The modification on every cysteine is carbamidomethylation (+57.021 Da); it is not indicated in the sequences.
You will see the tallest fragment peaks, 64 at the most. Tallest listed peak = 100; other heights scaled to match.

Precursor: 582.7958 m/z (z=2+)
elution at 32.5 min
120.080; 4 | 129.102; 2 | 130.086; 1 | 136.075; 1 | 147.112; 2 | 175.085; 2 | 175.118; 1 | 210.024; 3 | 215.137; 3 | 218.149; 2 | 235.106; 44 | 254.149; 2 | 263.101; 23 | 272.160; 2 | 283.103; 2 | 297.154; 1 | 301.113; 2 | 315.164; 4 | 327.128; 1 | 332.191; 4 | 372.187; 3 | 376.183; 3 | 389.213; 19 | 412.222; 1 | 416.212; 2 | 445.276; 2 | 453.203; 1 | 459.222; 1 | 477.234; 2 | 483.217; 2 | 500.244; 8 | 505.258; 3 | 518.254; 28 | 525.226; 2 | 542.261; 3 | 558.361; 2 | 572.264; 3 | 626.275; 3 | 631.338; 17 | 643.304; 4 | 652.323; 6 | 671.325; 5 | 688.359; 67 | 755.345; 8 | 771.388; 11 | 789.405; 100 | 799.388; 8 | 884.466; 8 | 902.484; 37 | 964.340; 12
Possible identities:
  DFLTGIEGNAK, probability 0.99
Monoisotopic mass: 1163.5823 Da
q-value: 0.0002
Observed mass: 1163.577 Da
Residues the ladder does not order: D1-F2
Interpreted peaks:
120.080,F immonium
129.102,y1-H2O
130.086,y1-NH3
147.112,y1
215.137,int LT
218.149,y2
235.106,a2
254.149,int LTG-H2O
263.101,b2
272.160,int LTG
283.103,int EGN-H2O
301.113,int EGN
315.164,y3-NH3
332.191,y3
372.187,y4-NH3
376.183,b3
389.213,y4
459.222,b4-H2O
477.234,b4
500.244,y5-H2O
518.254,y5
631.338,y6
671.325,y7-NH3
688.359,y7
771.388,y8-H2O
789.405,y8
902.484,y9

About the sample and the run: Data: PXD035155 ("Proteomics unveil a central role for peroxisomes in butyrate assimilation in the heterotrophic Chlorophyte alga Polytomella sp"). Organism of origin: Polytomella sp. SAG 198.80. Sample conditions: strain: SAG 198.80; material: cells; medium: HAP medium with acetate (1 gC/L); time: exponential growth phase. Enzyme: trypsin. Run on Q Exactive HF.